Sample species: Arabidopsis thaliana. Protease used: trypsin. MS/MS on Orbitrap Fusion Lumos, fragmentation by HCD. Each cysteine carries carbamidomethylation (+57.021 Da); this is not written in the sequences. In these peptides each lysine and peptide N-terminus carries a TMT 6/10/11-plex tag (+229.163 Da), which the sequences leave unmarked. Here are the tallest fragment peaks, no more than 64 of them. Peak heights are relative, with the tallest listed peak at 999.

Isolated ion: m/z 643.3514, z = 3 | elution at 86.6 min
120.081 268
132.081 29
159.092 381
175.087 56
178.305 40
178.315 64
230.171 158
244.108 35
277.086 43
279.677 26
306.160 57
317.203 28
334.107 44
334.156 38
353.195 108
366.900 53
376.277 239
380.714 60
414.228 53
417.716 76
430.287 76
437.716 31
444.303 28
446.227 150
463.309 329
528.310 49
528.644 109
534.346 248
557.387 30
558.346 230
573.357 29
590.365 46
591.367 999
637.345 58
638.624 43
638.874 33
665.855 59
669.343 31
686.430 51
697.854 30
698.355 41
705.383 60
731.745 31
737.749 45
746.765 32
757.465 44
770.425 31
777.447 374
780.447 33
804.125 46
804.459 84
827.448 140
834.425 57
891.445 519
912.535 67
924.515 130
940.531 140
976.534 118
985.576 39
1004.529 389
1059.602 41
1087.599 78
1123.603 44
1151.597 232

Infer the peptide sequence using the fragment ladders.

The precursor ion at m/z 643.3514 carries charge 3+, so its neutral mass is 1927.032 Da.

y series, read from the C-terminus, beginning at water plus a proton (19.018):
y1 376.277: +357.259 = K(+229.16)
y2 463.309: +87.032 = S
y3 534.346: +71.037 = A
y4 591.367: +57.021 = G
y5 777.447: +186.080 = W
y6 924.515: +147.068 = F
Spacing between the final y ion and MH+: 1003.52 = an unresolved gap

b-ion ladder, read starting at the N-terminus, from a single proton (1.007):
b1 317.203: +316.196 = S with the terminal +229.16
b2 430.287: +113.084 = L/I
b3 558.346: +128.059 = Q
b4 705.383: +147.037 = M(+15.99)
b5 834.425: +129.042 = E
b6 891.445: +57.020 = G
b7 1004.529: +113.084 = L/I
b8 1151.597: +147.068 = F

SIQM(ox)EGLFWGASK is the matched peptide, and its calculated mass is 1927.028 Da. These steps cannot tell L from I.

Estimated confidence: near certain, 99%
Peak assignments:
mz,ion
591.367,y4
891.445,b6
1004.529,b7
159.092,immonium W
777.447,y5
463.309,y2
120.081,immonium F
534.346,y3
376.277,y1
1151.597,b8
558.346,b3
230.171,cleaved tag
940.531,b7-CH4SO
827.448,b6-CH4SO
924.515,y6
976.534,a7
1087.599,b8-CH4SO
430.287,b2
380.714,y5-NH3^2+
705.383,b4
637.345,precursor-H2O^3+
834.425,b5
306.160,int. FW-CO
334.107,int. M(ox)EG
1123.603,a8
277.086,int. M(ox)E
334.156,int. FW
244.108,int. WG
770.425,b5-CH4SO
573.357,y4-H2O
317.203,b1